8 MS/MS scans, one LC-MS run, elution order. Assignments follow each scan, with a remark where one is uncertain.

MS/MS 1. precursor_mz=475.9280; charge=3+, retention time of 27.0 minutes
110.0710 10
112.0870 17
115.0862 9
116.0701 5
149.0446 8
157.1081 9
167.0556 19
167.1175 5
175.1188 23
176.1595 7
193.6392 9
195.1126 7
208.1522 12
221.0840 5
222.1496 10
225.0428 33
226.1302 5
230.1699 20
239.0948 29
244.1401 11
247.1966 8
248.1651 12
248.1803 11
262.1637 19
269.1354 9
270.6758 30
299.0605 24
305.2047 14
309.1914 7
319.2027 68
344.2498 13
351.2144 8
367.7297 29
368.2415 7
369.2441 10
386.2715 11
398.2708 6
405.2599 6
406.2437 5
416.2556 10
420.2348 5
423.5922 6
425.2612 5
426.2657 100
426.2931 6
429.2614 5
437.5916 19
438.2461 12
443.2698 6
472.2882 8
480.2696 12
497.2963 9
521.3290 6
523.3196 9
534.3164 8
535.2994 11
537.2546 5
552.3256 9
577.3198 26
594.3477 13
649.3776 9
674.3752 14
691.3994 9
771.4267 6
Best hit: (tmt)-RGPPPPPRS(ph)R, secure
Theoretical neutral mass: 1424.7605 Da; Backbone bonds with an ion: 7 of 9; Order not fixed by the main ion series: P7-S9
Ions assigned: y1 at 175.1188; b1 at 386.2715; b1++ at 193.6392; b2++ at 222.1496; b3++ at 270.6758; b4++ at 319.2027; b5++ at 367.7297; b6++ at 416.2556; y1-H2O at 157.1081; y2-H3PO4 at 244.1401; y4-H3PO4 at 497.2963; y5-H3PO4 at 594.3477; y6-H3PO4 at 691.3994; b2-NH3 at 426.2657; b3-NH3 at 523.3196; b3-NH3++ at 262.1637; b8-NH3++ at 534.3164; p-H3PO4+++ at 443.2698; internal-PP-CO at 167.1175; internal-PP at 195.1126; internal-PPR at 351.2144; Imm-R-NH3 at 112.0870; tag ion at 230.1699

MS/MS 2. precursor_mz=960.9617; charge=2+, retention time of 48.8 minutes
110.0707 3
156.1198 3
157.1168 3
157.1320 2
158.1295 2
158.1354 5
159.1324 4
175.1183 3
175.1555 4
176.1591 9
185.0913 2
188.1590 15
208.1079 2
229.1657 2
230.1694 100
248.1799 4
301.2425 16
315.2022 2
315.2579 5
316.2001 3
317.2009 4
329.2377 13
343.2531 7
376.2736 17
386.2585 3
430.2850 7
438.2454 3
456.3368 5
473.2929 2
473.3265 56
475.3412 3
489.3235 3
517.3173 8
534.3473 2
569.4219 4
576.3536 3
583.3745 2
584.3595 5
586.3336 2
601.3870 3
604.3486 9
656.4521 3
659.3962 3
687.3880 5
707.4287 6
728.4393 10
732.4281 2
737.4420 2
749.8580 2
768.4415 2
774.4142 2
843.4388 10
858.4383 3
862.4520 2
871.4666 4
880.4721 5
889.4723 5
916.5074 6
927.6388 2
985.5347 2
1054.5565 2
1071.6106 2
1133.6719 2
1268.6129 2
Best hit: (tmt)-VTSSM(ox)SS(ph)PSMQPK(tmt), probable; else (tmt)-VTSSM(ox)S(ph)SPSMQPK(tmt), outside chance
Localization is not certain.
Theoretical neutral mass: 1919.9139 Da; Backbone bonds with an ion: 9 of 12; Order not fixed by the main ion series: M5-S7, P8-S9
Ions assigned, taking the likeliest candidate: y1 at 376.2736; y2 at 473.3265; y3 at 601.3870; y4 at 732.4281; y6 at 916.5074; b1 at 329.2377; b2 at 430.2850; b3 at 517.3173; b4 at 604.3486; y3-H2O at 583.3745; y3-NH3 at 584.3595; y7-H3PO4 at 985.5347; b4-H2O at 586.3336; b5-CH4SO at 687.3880; b6-CH4SO at 774.4142; a1 at 301.2425; a3 at 489.3235; a4 at 576.3536; tag ion at 230.1694

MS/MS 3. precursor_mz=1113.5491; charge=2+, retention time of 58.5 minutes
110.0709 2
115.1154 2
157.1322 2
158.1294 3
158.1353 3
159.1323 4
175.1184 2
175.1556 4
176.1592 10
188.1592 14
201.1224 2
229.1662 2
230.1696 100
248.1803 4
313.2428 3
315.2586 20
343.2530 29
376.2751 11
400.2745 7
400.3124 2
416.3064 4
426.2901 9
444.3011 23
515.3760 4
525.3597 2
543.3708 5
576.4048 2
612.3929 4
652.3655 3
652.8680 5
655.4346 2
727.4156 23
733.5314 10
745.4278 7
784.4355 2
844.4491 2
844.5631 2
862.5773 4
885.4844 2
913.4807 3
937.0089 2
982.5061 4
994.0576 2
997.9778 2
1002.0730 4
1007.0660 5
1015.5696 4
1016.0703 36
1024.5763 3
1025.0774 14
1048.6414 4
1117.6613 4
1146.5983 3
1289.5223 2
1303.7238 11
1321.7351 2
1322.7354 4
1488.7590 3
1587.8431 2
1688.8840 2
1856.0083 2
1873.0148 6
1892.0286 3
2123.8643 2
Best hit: (tmt)-LTVS(ph)DGES(ph)GEEK(tmt)K(tmt), secure
Theoretical neutral mass: 2225.0838 Da; Backbone bonds with an ion: 7 of 12; Order not fixed by the main ion series: S4-S8, G9-E10
Ions assigned: y1 at 376.2751; y2 at 733.5314; y3 at 862.5773; y5 at 1048.6414; b1 at 343.2530; b2 at 444.3011; b3 at 543.3708; y3-H2O at 844.5631; y6-H3PO4 at 1117.6613; y8-H3PO4 at 1303.7238; y8-H3PO4++ at 652.3655; b2-H2O at 426.2901; b3-H2O at 525.3597; b4-H3PO4 at 612.3929; b5-H3PO4 at 727.4156; b6-H3PO4 at 784.4355; b7-H3PO4 at 913.4807; a1 at 315.2586; a2 at 416.3064; a3 at 515.3760; tag ion at 230.1696

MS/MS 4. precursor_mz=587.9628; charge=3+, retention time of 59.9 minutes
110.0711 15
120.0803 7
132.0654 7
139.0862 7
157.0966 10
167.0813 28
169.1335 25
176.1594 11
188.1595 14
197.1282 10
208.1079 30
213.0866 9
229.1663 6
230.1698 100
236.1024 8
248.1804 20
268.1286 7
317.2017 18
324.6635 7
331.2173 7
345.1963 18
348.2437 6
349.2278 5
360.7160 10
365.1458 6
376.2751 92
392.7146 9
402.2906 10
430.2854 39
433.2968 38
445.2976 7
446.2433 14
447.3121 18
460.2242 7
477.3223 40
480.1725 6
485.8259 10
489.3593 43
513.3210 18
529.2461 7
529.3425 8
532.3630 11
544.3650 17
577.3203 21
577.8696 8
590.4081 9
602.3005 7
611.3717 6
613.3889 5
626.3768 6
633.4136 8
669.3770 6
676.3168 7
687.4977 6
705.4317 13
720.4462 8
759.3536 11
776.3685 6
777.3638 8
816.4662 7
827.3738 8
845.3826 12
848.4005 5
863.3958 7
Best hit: (tmt)-SLM(ox)SS(ph)PEDLTK(tmt), probable; else (tmt)-SLM(ox)S(ph)SPEDLTK(tmt), outside chance
Localization is not certain.
Theoretical neutral mass: 1760.8673 Da; Backbone bonds with an ion: 7 of 10; Order not fixed by the main ion series: S4-E7
Ions assigned, taking the likeliest candidate: y1 at 376.2751; y2 at 477.3223; y3 at 590.4081; y4 at 705.4317; b1 at 317.2017; b2 at 430.2854; b3 at 577.3203; y5-H2O at 816.4662; b3-CH4SO at 513.3210; a2 at 402.2906; tag ion at 230.1698

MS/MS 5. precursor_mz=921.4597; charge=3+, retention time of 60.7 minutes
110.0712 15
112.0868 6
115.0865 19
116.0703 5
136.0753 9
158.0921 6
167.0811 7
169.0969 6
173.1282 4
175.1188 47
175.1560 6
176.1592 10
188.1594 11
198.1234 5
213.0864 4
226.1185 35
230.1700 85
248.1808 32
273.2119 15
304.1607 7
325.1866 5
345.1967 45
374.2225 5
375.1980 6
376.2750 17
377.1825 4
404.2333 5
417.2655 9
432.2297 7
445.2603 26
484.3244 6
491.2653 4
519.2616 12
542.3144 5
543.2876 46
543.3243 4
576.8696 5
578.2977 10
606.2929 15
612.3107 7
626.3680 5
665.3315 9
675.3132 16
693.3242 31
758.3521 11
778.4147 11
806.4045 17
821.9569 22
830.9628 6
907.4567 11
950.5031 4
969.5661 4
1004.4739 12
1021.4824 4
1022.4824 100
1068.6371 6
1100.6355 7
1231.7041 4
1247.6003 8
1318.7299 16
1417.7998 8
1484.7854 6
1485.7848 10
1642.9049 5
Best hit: (tmt)-DSSSSLTDPQVSYVK(tmt)S(ph)PAAER, secure
Theoretical neutral mass: 2761.3577 Da; Backbone bonds with an ion: 13 of 20; Order not fixed by the main ion series: P9-Q10, V11-S16, P17-A18
Ions assigned: y1 at 175.1188; y2 at 304.1607; y3 at 375.1980; y5 at 543.2876; b1 at 345.1967; b2 at 432.2297; b3 at 519.2616; b4 at 606.2929; b5 at 693.3242; b6 at 806.4045; b7 at 907.4567; b8 at 1022.4824; b10 at 1247.6003; y1-NH3 at 158.0921; y6-H3PO4 at 612.3107; y7-H3PO4 at 969.5661; y8-H3PO4 at 1068.6371; y9-H3PO4 at 1231.7041; y10-H3PO4 at 1318.7299; y11-H3PO4 at 1417.7998; y13-H3PO4 at 1642.9049; y13-H3PO4++ at 821.9569; b5-H2O at 675.3132; b8-H2O at 1004.4739; a2 at 404.2333; a3 at 491.2653; a4 at 578.2977; a5 at 665.3315; a6 at 778.4147; internal-PA at 169.0969; internal-PQ-CO at 198.1234; internal-DP at 213.0864; internal-PQ at 226.1185; internal-PQV at 325.1866; Imm-R-NH3 at 112.0868; Imm-Y at 136.0753; tag ion at 230.1700

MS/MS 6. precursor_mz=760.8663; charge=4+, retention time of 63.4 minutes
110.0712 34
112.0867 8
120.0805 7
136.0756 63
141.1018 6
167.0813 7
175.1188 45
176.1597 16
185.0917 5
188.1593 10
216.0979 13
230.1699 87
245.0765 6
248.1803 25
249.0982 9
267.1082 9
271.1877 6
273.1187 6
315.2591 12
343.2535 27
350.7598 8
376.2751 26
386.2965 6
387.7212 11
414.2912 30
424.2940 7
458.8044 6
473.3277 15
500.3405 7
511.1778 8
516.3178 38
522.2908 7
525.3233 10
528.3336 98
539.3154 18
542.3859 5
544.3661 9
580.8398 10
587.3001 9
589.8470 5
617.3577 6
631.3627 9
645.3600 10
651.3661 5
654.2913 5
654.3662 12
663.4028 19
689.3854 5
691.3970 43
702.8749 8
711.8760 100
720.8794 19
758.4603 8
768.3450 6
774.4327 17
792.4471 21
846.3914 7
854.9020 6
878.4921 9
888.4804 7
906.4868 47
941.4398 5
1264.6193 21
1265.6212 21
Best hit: (tmt)-LANYTNLSQGVVEHEEDEES(ph)RRR, favoured; else (tmt)-LANYTNLS(ph)QGVVEHEEDEESRRR, outside chance
Localization is not certain.
Ions assigned, taking the likeliest candidate: y1 at 175.1188; b1 at 343.2535; b2 at 414.2912; b3 at 528.3336; b4 at 691.3970; b5 at 792.4471; b6 at 906.4868; y14-H3PO4++ at 854.9020; b5-H2O at 774.4327; b6-H2O at 888.4804; a1 at 315.2591; a2 at 386.2965; a3 at 500.3405; a4 at 663.4028; a6 at 878.4921; internal-TN at 216.0979; internal-ED at 245.0765; internal-EH-H2O at 249.0982; internal-EH at 267.1082; internal-SQG at 273.1187; internal-HEED at 511.1778; Imm-H at 110.0712; Imm-R-NH3 at 112.0867; Imm-Y at 136.0756; tag ion at 230.1699

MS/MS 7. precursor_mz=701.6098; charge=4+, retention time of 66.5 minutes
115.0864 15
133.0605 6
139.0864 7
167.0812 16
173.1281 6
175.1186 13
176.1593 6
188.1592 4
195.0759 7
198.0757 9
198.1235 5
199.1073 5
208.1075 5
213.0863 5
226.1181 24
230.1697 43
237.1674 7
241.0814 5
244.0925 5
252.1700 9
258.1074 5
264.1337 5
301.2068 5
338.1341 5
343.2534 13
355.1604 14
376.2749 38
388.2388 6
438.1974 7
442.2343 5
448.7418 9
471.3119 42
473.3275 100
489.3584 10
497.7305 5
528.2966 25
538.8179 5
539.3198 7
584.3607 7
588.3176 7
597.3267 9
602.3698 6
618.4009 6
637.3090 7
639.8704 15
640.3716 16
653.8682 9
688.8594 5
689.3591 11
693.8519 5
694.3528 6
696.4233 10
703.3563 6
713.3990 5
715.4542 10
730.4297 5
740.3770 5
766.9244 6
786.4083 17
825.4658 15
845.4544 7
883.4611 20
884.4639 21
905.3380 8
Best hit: (tmt)-ASAS(ph)PDRIPSLPQETVDQEPK(tmt), secure
Theoretical neutral mass: 2802.4206 Da; Backbone bonds with an ion: 8 of 20; Order not fixed by the main ion series: A3-R7, I8-V16
Ions assigned: y1 at 376.2749; y2 at 473.3275; y2++ at 237.1674; y3 at 602.3698; y4 at 730.4297; y5 at 845.4544; b1 at 301.2068; b2 at 388.2388; b7++ at 497.7305; y3-H2O at 584.3607; y4-NH3 at 713.3990; b4-H3PO4 at 528.2966; b6-H3PO4 at 740.3770; b7-H3PO4++ at 448.7418; b10-H3PO4++ at 597.3267; b10-H2O++ at 637.3090; b11-H3PO4++ at 653.8682; b11-H2O++ at 693.8519; internal-PQE at 355.1604; tag ion at 230.1697; b11-H2O++ M+1 at 694.3528

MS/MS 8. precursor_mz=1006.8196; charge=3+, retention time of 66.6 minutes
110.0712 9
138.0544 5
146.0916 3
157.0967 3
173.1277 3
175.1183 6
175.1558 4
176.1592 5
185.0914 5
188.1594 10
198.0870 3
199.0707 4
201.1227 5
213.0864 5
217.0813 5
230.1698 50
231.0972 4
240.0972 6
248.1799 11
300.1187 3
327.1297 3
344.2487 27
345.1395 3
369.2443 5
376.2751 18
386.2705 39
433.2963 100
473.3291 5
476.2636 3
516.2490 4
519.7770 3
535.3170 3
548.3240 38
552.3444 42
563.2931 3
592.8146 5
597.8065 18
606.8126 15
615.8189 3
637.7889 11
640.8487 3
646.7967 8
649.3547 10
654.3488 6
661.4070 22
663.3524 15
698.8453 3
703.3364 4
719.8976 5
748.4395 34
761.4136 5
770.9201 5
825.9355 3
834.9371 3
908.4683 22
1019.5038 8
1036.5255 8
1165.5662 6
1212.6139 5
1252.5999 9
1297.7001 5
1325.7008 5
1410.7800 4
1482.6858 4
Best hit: (tmt)-RPS(ph)PSSQSSSLLTESEQC(cam)SLDGK(tmt), favoured; else (tmt)-RPSPSS(ph)QSSSLLTESEQC(cam)SLDGK(tmt), outside chance; else (tmt)-RPSPS(ph)SQSSSLLTESEQC(cam)SLDGK(tmt), outside chance
Localization is not certain.
Ions assigned, taking the likeliest candidate: y1 at 376.2751; y2 at 433.2963; y3 at 548.3240; y4 at 661.4070; y5 at 748.4395; y6 at 908.4683; y7 at 1036.5255; y8 at 1165.5662; y9 at 1252.5999; y11 at 1482.6858; b1 at 386.2705; y7-NH3 at 1019.5038; b3-H3PO4 at 552.3444; b7-H3PO4++ at 476.2636; b7-H2O++ at 516.2490; b8-H3PO4++ at 519.7770; b9-H3PO4++ at 563.2931; b10-H3PO4 at 1212.6139; b10-H3PO4++ at 606.8126; b10-H2O++ at 646.7967; b11-H3PO4 at 1325.7008; b11-H3PO4++ at 663.3524; b11-H2O++ at 703.3364; b12-H3PO4++ at 719.8976; b14-H3PO4++ at 834.9371; internal-PS-CO at 157.0967; internal-SL-CO at 173.1277; internal-PS at 185.0914; internal-ES-H2O at 199.0707; internal-SL at 201.1227; internal-TE-H2O at 213.0864; internal-ES at 217.0813; internal-TE at 231.0972; internal-SEQ-H2O at 327.1297; internal-SEQ at 345.1395; tag ion at 230.1698

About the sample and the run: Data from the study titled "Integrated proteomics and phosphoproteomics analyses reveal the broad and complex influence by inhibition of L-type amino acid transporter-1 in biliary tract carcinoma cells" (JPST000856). Sampled organism(s): Homo sapiens. Conditions of this sample: strain: KKU-100; material: biliary tract cancer cells; extract: IMAC phosphopeptide enrichment. The protease here was trypsin. The measurements were made on Q Exactive.